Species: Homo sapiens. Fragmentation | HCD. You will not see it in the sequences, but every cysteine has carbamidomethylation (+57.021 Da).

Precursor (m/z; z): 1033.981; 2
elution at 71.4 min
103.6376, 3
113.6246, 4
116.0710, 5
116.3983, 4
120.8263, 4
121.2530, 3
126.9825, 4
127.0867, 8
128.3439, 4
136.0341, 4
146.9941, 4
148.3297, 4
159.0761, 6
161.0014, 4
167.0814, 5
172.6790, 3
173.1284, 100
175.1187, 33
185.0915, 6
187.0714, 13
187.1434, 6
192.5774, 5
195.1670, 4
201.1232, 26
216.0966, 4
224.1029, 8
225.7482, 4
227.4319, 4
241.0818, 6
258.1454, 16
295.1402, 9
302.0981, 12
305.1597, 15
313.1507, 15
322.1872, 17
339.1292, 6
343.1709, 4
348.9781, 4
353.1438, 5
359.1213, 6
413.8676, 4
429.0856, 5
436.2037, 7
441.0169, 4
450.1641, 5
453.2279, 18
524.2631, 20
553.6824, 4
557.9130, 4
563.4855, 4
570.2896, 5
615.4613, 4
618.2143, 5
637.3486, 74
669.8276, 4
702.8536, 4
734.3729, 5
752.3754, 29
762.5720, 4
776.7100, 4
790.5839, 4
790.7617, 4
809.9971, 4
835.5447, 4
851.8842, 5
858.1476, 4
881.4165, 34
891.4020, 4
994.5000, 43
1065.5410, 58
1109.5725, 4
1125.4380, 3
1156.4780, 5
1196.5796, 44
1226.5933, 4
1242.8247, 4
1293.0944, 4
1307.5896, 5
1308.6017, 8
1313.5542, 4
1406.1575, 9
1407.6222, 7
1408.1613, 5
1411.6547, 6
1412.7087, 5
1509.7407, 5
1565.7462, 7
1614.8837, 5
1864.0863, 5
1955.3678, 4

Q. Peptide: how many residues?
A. Residues: 19.

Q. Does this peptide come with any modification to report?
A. No reportable modification.

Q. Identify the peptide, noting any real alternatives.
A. {"SIGEDGPSQMALEDLAMFR": "high, 99%"}

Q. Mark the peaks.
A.
m/z 159.0761: GE-CO internal
m/z 167.0814: PS-H2O internal
m/z 173.1284: a2
m/z 175.1187: y1
m/z 185.0915: PS internal
m/z 187.0714: GE internal
m/z 201.1232: b2
m/z 216.0966: SQ internal
m/z 258.1454: b3
m/z 295.1402: PSQ-H2O internal
m/z 302.0981: GED internal
m/z 305.1597: y2-NH3
m/z 313.1507: PSQ internal
m/z 322.1872: y2
m/z 359.1213: GEDG internal
m/z 436.2037: y3-NH3
m/z 453.2279: y3
m/z 524.2631: y4
m/z 637.3486: y5
m/z 752.3754: y6
m/z 881.4165: y7
m/z 994.5000: y8
m/z 1065.5410: y9
m/z 1196.5796: y10
m/z 1565.7462: y14